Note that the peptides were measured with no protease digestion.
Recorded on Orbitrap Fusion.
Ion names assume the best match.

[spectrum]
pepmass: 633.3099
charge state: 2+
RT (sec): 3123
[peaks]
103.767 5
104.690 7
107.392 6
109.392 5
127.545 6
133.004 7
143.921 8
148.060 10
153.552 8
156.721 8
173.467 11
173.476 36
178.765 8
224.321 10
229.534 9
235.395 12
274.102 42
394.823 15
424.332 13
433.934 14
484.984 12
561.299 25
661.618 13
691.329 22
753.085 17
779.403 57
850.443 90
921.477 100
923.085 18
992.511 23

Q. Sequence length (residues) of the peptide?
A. The peptide is 13 residues long.

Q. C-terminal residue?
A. It is glutamate (E).

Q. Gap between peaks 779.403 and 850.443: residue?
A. The difference is 71.040, which corresponds to alanine (A), residue mass 71.037.

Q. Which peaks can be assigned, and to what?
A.
148.060  y1
274.102  b3
561.299  y5
779.403  y7
850.443  y8
921.477  y9
992.511  y10

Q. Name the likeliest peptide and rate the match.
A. SDAAAAFAGLSRE
Match confidence: 99%

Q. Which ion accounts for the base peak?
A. Ion: y9. m/z: 921.477. Corresponds to the last 9 residues (AAFAGLSRE), charge 1+.

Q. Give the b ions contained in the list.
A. b3.

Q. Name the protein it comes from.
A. L-amino-acid oxidase (IL4I1, Q96RQ9), residues 401 to 413.

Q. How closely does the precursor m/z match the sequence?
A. Theory gives m/z 633.3097; the error is then +0.4 ppm.